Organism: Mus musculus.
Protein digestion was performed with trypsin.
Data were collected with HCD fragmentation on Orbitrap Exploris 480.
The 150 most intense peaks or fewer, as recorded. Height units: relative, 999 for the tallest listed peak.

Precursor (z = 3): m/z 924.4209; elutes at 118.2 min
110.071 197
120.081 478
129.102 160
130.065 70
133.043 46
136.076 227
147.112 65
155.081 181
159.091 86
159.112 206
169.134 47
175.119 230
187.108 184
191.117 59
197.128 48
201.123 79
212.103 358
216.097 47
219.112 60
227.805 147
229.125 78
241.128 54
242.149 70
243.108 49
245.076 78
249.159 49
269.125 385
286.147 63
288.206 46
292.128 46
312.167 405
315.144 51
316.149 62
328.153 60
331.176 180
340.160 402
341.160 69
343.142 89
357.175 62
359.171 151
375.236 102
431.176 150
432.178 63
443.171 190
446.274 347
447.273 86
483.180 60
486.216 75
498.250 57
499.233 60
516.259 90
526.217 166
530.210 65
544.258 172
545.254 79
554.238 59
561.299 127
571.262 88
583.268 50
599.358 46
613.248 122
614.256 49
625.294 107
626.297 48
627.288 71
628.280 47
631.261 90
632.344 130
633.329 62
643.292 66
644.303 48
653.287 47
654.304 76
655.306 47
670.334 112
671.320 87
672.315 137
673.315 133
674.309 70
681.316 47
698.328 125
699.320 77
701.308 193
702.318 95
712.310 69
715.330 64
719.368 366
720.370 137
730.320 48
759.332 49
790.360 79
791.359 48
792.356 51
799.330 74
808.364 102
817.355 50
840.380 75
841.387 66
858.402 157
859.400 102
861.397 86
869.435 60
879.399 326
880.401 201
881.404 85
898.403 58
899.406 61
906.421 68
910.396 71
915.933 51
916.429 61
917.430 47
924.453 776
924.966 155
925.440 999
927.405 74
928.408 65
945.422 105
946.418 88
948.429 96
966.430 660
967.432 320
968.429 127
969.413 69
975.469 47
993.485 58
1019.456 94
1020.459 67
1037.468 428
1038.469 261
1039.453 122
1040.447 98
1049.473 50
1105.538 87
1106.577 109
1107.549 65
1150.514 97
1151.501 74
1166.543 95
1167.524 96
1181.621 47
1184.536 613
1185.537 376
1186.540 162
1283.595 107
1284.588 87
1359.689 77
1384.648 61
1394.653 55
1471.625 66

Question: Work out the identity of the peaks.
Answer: 175.119: y1 | 288.206: y2 | 375.236: y3 | 446.274: y4 | 561.299: y5 | 632.344: y6 | 719.368: y7 | 879.399: y8 | 966.430: y9 | 1037.468: y10 | 1184.536: y11 | 1283.595: y12 | 1384.648: y13 | 187.108: b2 | 316.149: b3 | 431.176: b4 | 544.258: b5 | 672.315: b6 | 858.402: b7 | 945.422: b8 | 861.397: y8-H2O | 948.429: y9-H2O | 1019.456: y10-H2O | 1167.524: y11-NH3 | 654.304: b6-H2O | 840.380: b7-H2O | 1471.625: b13-NH3 | 159.112: a2 | 917.430: a8 | 191.117: int. FA-CO | 201.123: int. TV | 219.112: int. FA | 242.149: int. LQ | 245.076: int. ED | 315.144: int. QW | 328.153: int. PTE | 357.175: int. DLQ | 486.216: int. EDLQ | 499.233: int. QWSP | 643.292: int. PTEDTV | 120.081: immonium F | 133.043: immonium C(cam) | 159.091: immonium W | 432.178: b4 iso1 | 447.273: y4 iso1 | 655.306: b6-H2O iso1 | 720.370: y7 iso1 | 841.387: b7-H2O iso1 | 859.400: b7 iso1 | 880.401: y8 iso1 | 881.404: y8 iso2 | 946.418: b8 iso1 | 967.432: y9 iso1 | 968.429: y9 iso2 | 1020.459: y10-H2O iso1 | 1038.469: y10 iso1 | 1185.537: y11 iso1 | 1186.540: y11 iso2 | 1284.588: y12 iso1

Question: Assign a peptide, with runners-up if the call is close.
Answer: SVEDLQWSPTEDTVFASC(+57.02)SADASIR 99%

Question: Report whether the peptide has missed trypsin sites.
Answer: No missed sites.

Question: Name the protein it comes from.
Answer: Glutamate-rich WD repeat-containing protein 1 (Grwd1, Q810D6), residues 263 to 287.

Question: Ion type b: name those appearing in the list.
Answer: b2, b3, b4, b5, b6, b7 and b8.

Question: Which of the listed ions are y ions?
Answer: y1, y2, y3, y4, y5, y6, y7, y8, y9, y10, y11, y12 and y13.